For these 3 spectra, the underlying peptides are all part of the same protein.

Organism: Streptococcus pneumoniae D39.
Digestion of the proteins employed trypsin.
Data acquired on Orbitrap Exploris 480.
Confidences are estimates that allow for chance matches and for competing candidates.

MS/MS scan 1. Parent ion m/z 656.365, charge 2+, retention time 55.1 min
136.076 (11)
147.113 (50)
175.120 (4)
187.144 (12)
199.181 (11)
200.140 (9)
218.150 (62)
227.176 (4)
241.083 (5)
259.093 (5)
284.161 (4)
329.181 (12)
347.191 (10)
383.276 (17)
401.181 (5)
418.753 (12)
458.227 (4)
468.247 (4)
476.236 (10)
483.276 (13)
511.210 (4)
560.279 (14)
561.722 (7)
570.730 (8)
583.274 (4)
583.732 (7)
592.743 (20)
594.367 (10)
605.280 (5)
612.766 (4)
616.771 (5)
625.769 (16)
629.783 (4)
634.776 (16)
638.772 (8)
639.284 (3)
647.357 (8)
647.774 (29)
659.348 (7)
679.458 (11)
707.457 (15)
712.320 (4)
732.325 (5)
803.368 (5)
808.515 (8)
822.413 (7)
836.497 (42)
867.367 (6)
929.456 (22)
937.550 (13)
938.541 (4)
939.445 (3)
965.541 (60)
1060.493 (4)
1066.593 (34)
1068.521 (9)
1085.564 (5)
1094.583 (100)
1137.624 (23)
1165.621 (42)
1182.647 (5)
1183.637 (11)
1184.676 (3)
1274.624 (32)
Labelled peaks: y1 (147.113) | y2 (218.150) | y3 (347.191) | y4 (476.236) | y5 (605.280) | y8 (929.456) | y9 (1085.564) | b2 (227.176) | b3 (383.276) | b5 (594.367) | b6 (707.457) | b7 (836.497) | b7^2 (418.753) | b8 (965.541) | b8^2 (483.276) | b9 (1094.583) | b10 (1165.621) | y2-H2O (200.140) | y3-H2O (329.181) | y4-H2O (458.227) | y9-NH3 (1068.521) | a2 (199.181) | a6 (679.458) | a8 (937.550) | a9 (1066.593) | a10 (1137.624) | p-H2O^2 (647.357) | int EE-H2O (241.083) | int EE (259.093) | int PNIEE (583.274)
Putative peptide: IIRPNIEEEAK
Conf.: very high, 99%
Alternative assignments: none in contention

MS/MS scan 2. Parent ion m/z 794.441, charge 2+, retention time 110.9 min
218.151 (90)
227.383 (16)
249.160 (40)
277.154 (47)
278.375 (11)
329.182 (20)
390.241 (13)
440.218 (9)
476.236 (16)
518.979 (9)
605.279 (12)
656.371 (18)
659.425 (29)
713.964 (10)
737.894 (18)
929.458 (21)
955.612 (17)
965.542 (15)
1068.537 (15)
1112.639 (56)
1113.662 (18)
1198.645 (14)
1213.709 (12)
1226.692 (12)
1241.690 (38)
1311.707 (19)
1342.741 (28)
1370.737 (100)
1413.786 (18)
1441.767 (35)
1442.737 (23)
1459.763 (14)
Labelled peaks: y2 (218.151) | y4 (476.236) | y5 (605.279) | y8 (929.458) | y10 (1198.645) | y11 (1311.707) | y11^2 (656.371) | y12^2 (737.894) | b2 (277.154) | b3 (390.241) | b5 (659.425) | b9 (1112.639) | b10 (1241.690) | b11 (1370.737) | b12 (1441.767) | y3-H2O (329.182) | y9-NH3 (1068.537) | a2 (249.160) | a11 (1342.741)
Putative peptide: LYIIRPNIEEEAK
Conf.: very high, 99%
Alternative assignments: none in contention

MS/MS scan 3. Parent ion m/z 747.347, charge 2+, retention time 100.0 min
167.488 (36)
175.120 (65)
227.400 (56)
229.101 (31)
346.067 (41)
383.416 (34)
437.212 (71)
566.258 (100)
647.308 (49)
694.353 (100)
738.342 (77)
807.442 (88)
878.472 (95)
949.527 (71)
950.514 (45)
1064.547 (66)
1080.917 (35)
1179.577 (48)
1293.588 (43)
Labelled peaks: y1 (175.120) | y3 (437.212) | y4 (566.258) | y5 (694.353) | y6 (807.442) | y7 (878.472) | y8 (949.527) | y9 (1064.547) | y10 (1179.577) | y11 (1293.588) | y11^2 (647.308) | p-H2O^2 (738.342)
Putative peptide: EANDDAALKEFDR
Conf.: very high, 99%
Alternative assignments: none in contention

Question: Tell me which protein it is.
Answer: Small ribosomal subunit protein bS6 (rpsF, Q04JK8).

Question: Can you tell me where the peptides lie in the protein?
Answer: LYIIRPNIEEEAK (7-19), IIRPNIEEEAK (9-19), EANDDAALKEFDR (66-78).

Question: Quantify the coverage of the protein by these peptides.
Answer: covered=26; length=96 residues; coverage=27%